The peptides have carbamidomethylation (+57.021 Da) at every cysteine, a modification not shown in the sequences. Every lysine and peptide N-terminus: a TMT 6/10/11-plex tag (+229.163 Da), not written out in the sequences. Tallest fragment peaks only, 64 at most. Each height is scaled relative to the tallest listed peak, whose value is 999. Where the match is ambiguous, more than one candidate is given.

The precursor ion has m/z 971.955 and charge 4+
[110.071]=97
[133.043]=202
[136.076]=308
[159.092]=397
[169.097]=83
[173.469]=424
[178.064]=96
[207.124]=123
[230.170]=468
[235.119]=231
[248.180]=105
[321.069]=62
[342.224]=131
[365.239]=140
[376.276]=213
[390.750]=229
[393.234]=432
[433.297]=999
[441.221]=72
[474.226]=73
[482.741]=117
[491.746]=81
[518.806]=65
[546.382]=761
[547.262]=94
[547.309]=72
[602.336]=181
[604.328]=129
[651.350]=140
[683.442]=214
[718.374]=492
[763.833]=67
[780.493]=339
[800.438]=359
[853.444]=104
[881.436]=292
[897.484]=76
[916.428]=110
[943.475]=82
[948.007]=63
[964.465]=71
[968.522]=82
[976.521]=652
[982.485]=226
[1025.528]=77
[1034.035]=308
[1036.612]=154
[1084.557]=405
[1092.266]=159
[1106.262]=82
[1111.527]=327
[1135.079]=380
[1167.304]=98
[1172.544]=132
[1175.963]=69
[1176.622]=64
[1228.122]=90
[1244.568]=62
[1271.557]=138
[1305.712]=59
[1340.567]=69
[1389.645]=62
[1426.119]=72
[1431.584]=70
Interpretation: YPGGNYTECCWTTNGTGQFRPGDAANPHIGK [90%]
PTMs: only the fixed ones | Molecular formula: C163[13C]8H252N46[15N]2O52S2 | Calculated monoisotopic mass: 3883.8201 Da | Explained intensity: 67% | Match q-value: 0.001 | Source protein: ATP phosphoribosyltransferase (CTHT_0031930, G0S4W7) | Position in protein: 34-64 | Protein's organism: Chaetomium thermophilum | Observed mass: 3883.791 Da
Peak labels: {"433.30": "y2", "546.38": "y3", "976.52": "y17(2+)", "718.37": "b5", "230.17": "whole tag", "393.23": "b1", "159.09": "Imm-W", "780.49": "y5", "1111.53": "b8", "136.08": "Imm-Y", "881.44": "b6", "235.12": "int(PH)", "390.75": "y5(2+)", "982.49": "b7", "683.44": "y4", "376.28": "y1", "133.04": "Imm-C(cam)", "1036.61": "y8", "651.35": "y17(3+)", "365.24": "a1", "1271.56": "b9", "342.22": "y4(2+)", "604.33": "b4", "207.12": "int(PH-CO)", "853.44": "a6", "110.07": "Imm-H", "897.48": "y15(2+)", "547.31": "b3", "964.47": "b7-H2O", "1431.58": "b10", "518.81": "y8(2+)", "948.01": "y16(2+)", "321.07": "int(CC)", "1305.71": "y11"}

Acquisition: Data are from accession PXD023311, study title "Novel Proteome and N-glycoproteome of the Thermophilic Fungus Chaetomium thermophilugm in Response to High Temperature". Organism(s): Thermochaetoides thermophila. The sample: strain: CGMCC 3.17990; material: mycelium; medium: CCM medium; time: 3 days growth; temperature: 30, 50 and 55 °C mixed in one TMT set; fraction: 4. Peptides were generated by digestion with trypsin. MS instrument: Q Exactive Plus | fragmentation: HCD.